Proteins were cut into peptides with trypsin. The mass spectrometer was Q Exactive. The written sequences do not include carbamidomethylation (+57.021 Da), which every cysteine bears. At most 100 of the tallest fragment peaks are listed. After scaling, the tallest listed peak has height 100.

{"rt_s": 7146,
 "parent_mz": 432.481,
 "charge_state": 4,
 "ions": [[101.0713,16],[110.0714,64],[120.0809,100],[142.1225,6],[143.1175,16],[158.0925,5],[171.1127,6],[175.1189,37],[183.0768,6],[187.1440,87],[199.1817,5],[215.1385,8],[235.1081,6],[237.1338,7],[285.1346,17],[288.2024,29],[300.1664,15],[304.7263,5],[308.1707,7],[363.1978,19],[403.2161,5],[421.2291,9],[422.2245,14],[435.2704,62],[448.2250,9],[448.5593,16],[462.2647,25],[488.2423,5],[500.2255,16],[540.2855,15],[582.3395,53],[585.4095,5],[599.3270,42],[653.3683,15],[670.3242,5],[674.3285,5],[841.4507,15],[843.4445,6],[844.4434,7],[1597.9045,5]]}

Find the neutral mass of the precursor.
1725.895 Da, which is the difference m/z − 1.00728 multiplied by 4.

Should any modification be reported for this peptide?
No, there is none to report.

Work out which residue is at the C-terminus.
Arginine, R.

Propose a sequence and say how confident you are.
  TIAVHFTNPFHVSTR - 99%

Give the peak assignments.
| m/z | ion |
|---|---|
| 110.0714 | H immonium |
| 120.0809 | F immonium |
| 143.1175 | internal AV-CO |
| 158.0925 | y1-NH3 |
| 171.1127 | internal AV |
| 175.1189 | y1 |
| 187.1440 | a2 |
| 215.1385 | b2 |
| 237.1338 | internal VH |
| 285.1346 | internal HF |
| 300.1664 | y5^2 |
| 308.1707 | internal AVH |
| 363.1978 | y3 |
| 422.2245 | y7^2 |
| 448.2250 | y11^3 |
| 462.2647 | y4 |
| 500.2255 | internal HFTN |
| 599.3270 | y5 |
| 843.4445 | y7 |

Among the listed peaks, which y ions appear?
y1, y3, y4, y5, y7 and y11.

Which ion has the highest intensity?
m/z 120.0809 is labelled F immonium, which refers to the immonium ion of phenylalanine.

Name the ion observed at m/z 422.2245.
At m/z 422.2245 the ion is y7^2, which denotes the last 7 residues (PFHVSTR), charge 2+.

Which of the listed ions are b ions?
b2.